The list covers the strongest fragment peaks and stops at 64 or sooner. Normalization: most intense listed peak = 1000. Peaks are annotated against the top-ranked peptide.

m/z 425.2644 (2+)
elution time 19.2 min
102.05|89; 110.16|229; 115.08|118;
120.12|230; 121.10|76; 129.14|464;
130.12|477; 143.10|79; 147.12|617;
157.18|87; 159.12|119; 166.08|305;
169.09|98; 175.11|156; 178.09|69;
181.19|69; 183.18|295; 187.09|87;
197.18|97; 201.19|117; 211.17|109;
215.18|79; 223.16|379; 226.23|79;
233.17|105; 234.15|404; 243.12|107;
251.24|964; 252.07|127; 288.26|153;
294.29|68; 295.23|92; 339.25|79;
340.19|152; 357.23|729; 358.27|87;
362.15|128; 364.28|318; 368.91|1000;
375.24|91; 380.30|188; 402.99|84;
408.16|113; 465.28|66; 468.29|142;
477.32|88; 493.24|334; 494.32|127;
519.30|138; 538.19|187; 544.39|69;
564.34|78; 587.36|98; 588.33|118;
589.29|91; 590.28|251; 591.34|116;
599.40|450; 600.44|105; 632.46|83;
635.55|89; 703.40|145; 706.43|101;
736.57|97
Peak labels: immonium H = 110.16 | y1-H2O = 129.14 | y1-NH3 = 130.12 | y1 = 147.12 | a2 = 223.16 | b2-H2O = 233.17 | y2-NH3 = 243.12 | b2 = 251.24 | y3-H2O = 339.25 | y3-NH3 = 340.19 | y3 = 357.23 | y3 iso1 = 358.27 | b3 = 364.28 | y6++ = 368.91 | a4 = 465.28 | y4-H2O = 468.29 | b4 = 493.24 | b4 iso1 = 494.32 | b5 = 590.28 | b5 iso1 = 591.34 | y5 = 599.40 | y5 iso1 = 600.44 | b6 = 703.40 | y6 = 736.57
Shortlist:
  LHLEPIK [very strong]
Molecular formula: C40H68N10O10 | Mass error: +2.7 ppm | Intensity explained: 60% | Bond coverage: 6 of 6 | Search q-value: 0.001 | Neutral mass: 848.514 Da | Order not shown by the fragments: none

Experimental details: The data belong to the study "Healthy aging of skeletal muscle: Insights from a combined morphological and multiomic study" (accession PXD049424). The sample under study is from Homo sapiens. Sample details: material: skeletal muscle biopsy; clinical group: healthy (no neuromuscular disorder); extract: whole tissue protein lysate, tryptic digest. Proteolytic enzyme: trypsin. The fragmentation method was HCD, and the measurements were made on Orbitrap Fusion Lumos. MS2 resolution: low (0.5 m/z tolerance).